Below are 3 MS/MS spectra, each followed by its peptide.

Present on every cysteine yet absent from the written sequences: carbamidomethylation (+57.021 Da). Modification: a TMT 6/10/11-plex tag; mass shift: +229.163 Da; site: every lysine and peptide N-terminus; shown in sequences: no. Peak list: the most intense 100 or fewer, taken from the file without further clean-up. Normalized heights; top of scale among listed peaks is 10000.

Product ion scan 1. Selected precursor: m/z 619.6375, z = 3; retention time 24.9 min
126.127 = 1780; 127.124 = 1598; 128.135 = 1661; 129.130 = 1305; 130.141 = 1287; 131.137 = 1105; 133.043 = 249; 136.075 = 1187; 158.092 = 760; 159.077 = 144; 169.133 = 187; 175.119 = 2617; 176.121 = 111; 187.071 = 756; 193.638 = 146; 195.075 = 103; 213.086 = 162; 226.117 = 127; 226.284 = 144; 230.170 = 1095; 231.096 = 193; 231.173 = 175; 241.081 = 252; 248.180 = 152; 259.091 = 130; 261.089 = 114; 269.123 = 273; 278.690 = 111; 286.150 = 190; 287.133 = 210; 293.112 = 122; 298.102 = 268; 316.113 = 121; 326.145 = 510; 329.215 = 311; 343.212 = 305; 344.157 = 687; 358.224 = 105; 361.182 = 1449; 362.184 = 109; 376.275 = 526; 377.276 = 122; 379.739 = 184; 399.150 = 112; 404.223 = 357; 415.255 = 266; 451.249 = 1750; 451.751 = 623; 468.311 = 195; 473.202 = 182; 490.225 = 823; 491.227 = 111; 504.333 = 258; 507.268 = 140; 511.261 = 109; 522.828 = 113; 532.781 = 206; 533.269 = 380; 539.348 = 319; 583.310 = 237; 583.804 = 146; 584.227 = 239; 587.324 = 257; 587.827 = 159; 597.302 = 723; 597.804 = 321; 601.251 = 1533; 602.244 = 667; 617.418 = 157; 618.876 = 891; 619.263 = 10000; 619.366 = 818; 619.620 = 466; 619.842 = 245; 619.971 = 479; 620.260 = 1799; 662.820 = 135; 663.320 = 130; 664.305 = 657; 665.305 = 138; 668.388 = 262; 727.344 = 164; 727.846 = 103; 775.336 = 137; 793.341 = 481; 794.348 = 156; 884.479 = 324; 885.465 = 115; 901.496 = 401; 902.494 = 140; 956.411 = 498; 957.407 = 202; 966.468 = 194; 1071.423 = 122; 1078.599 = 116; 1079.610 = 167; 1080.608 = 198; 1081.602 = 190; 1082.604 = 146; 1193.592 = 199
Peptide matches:
1. RVAETDYEMETQR (prob. 0.99)
Explained peaks: 126.127 (tag reporter), 127.124 (tag reporter), 128.135 (tag reporter), 129.130 (tag reporter), 130.141 (tag reporter), 131.137 (tag reporter), 136.075 (Imm-Y), 158.092 (y1-NH3), 175.119 (y1), 176.121 (y1 isotope), 193.638 (b1++), 213.086 (int(ET-H2O)), 230.170 (tag ion), 231.096 (int(ET)), 231.173 (tag ion isotope), 261.089 (int(EM)), 278.690 (b3++), 286.150 (y2-NH3), 293.112 (int(YE)), 343.212 (b4++), 404.223 (y3), 451.249 (b6++), 451.751 (b6++ isotope), 468.311 (b2-NH3), 532.781 (b7++), 533.269 (y4), 539.348 (b3-NH3), 597.302 (b8++), 597.804 (b8++ isotope), 662.820 (b9++), 663.320 (b9++ isotope), 664.305 (y5), 665.305 (y5 isotope), 668.388 (b4-NH3), 727.344 (b10++), 727.846 (b10++ isotope), 775.336 (y6-H2O), 793.341 (y6), 794.348 (y6 isotope), 901.496 (b6), 902.494 (b6 isotope), 956.411 (y7), 957.407 (y7 isotope), 1193.592 (b8)

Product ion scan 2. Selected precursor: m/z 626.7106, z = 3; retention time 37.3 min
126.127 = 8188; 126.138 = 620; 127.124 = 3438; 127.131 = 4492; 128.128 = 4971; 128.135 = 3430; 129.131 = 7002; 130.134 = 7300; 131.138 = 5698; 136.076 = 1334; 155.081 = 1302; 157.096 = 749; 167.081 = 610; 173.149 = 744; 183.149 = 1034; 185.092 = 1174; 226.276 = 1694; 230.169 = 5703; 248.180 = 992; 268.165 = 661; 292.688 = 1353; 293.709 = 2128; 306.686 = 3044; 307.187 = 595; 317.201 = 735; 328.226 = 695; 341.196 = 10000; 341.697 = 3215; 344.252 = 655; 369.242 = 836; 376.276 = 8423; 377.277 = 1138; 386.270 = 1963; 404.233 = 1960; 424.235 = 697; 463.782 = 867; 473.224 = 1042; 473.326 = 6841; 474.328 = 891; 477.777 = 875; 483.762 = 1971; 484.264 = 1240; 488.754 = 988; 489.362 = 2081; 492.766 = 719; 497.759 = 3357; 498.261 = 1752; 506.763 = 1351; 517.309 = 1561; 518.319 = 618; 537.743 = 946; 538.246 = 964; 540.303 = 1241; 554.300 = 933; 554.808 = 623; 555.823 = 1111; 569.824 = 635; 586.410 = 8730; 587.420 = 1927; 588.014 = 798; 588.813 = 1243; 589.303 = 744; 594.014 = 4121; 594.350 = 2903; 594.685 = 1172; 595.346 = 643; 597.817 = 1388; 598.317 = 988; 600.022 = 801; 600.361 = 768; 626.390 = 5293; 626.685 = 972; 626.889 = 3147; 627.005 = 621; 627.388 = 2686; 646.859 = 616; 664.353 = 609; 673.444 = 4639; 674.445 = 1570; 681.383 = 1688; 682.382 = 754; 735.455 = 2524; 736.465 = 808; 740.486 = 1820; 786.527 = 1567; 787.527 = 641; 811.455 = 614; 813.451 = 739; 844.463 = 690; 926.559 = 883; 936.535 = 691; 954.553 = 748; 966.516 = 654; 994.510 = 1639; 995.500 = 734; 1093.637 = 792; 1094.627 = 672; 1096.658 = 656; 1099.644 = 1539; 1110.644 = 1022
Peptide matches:
1. RPSLPSSPSPGLPK (prob. 0.99)
Explained peaks: 126.127 (tag reporter), 127.124 (tag reporter), 127.131 (tag reporter), 128.128 (tag reporter), 128.135 (tag reporter), 129.131 (tag reporter), 130.134 (tag reporter), 131.138 (tag reporter), 230.169 (tag ion), 268.165 (int(PGL)), 293.709 (y3++), 376.276 (y1), 377.277 (y1 isotope), 386.270 (b1), 473.326 (y2), 474.328 (y2 isotope), 477.777 (b7++), 517.309 (b8-H2O++), 569.824 (b9++), 586.410 (y3), 646.859 (b11++), 740.486 (y5), 926.559 (a7), 936.535 (b7-H2O), 954.553 (b7)

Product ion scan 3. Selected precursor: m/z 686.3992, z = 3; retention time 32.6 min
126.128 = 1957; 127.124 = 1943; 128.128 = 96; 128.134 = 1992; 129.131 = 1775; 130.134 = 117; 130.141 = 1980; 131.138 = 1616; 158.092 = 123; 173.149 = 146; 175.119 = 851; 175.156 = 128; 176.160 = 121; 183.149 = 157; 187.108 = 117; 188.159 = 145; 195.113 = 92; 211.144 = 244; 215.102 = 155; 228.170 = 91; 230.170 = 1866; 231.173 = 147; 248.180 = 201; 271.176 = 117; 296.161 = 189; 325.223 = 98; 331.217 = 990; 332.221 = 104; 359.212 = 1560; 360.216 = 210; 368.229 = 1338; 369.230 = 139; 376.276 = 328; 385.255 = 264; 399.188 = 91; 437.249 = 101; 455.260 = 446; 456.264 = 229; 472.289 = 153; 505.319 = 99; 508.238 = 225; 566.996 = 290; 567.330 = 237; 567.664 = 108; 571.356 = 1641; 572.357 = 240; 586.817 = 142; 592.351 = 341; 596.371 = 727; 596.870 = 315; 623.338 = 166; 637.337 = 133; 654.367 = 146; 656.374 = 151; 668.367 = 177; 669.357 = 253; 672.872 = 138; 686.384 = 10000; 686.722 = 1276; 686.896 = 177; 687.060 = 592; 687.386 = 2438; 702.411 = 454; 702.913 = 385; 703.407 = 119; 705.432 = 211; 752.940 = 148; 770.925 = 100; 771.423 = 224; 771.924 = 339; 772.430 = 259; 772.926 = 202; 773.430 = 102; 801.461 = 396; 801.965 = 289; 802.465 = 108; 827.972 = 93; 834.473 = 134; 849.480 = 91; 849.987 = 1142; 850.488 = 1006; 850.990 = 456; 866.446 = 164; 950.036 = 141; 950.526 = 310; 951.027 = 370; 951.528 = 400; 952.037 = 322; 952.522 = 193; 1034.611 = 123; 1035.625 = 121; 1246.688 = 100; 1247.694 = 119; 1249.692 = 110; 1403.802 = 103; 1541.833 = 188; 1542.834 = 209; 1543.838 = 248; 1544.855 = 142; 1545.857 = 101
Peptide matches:
1. EPPTPDKEISEK (prob. 0.90)
Explained peaks: 126.128 (tag reporter), 127.124 (tag reporter), 128.128 (tag reporter), 128.134 (tag reporter), 129.131 (tag reporter), 130.134 (tag reporter), 130.141 (tag reporter), 131.138 (tag reporter), 230.170 (tag ion), 231.173 (tag ion isotope), 296.161 (int(PPT)), 331.217 (a1), 332.221 (a1 isotope), 359.212 (b1), 360.216 (b1 isotope), 376.276 (y1), 505.319 (y2), 508.238 (int(PPTPD)), 566.996 (y11+++), 567.330 (y11+++ isotope), 567.664 (y11+++ 2nd isotope), 592.351 (y3), 596.371 (y6++), 596.870 (y6++ isotope), 654.367 (b4), 668.367 (b8-NH3++), 702.411 (y8++), 702.913 (y8++ isotope), 705.432 (y4), 752.940 (y9++), 801.461 (y10++), 801.965 (y10++ isotope), 802.465 (y10++ 2nd isotope), 834.473 (y5), 849.987 (y11++), 850.488 (y11++ isotope), 850.990 (y11++ 2nd isotope), 866.446 (b6), 1403.802 (y8)

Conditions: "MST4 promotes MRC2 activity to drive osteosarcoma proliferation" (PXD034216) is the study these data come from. Organism of origin: Homo sapiens. Proteins were subjected to digestion with trypsin. Measured on Orbitrap Fusion (HCD).